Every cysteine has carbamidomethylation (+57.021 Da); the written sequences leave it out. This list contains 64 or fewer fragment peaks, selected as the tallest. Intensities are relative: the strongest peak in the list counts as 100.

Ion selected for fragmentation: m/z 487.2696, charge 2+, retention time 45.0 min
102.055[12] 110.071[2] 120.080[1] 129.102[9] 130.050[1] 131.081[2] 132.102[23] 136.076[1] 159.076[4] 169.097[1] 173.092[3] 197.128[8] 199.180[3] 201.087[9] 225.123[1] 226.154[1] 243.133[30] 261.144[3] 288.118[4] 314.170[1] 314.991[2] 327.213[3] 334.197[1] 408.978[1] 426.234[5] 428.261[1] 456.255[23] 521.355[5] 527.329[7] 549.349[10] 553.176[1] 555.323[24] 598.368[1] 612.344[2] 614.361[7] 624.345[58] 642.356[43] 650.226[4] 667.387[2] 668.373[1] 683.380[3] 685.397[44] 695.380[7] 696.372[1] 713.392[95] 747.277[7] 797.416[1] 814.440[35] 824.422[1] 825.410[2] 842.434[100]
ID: RAVEVSAEL - 99%
Modifications: none | Bonds covered: 6 of 8 | Neutral mass: 972.525 Da | Residues the ladder does not order: R1-V3
Fragment annotation: 102.06 is imm. E; 131.08 is int SA-CO; 132.10 is y1; 159.08 is int SA; 173.09 is int AE-CO; 201.09 is int AE; 243.13 is y2-H2O; 261.14 is y2; 288.12 is int SAE; 314.17 is y3-H2O; 327.21 is b3; 428.26 is a4; 456.26 is b4; 527.33 is a5; 555.32 is b5; 614.36 is a6; 624.35 is b6-H2O; 642.36 is b6; 685.40 is a7; 695.38 is b7-H2O; 696.37 is b7-NH3; 713.39 is b7; 814.44 is a8; 824.42 is b8-H2O; 825.41 is b8-NH3; 842.43 is b8

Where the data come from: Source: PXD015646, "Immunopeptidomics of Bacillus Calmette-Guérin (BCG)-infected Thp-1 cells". The study looks for mycobacterial peptides presented by HLA molecules on THP-1 macrophages infected with BCG, to find new tuberculosis vaccine antigens. HLA class I (W6/32) peptides were eluted from infected cells under several conditions (live or heat-killed BCG, with or without IFN-gamma plus anti-IL10, harvested at 1 or 7 days). Each sample was split into two HPLC fraction pools. The sample: organism: Homo sapiens infected with Mycobacterium bovis BCG; strain: THP-1; material: macrophage-like cells (PMA-differentiated); treatment: infection with BCG-GFP; extract: HLA class I-bound peptides (W6/32 immunoprecipitation); fraction: pooled even HPLC fractions. The peptides under study were measured in the absence of a protease digestion step. MS instrument: Orbitrap Fusion Lumos.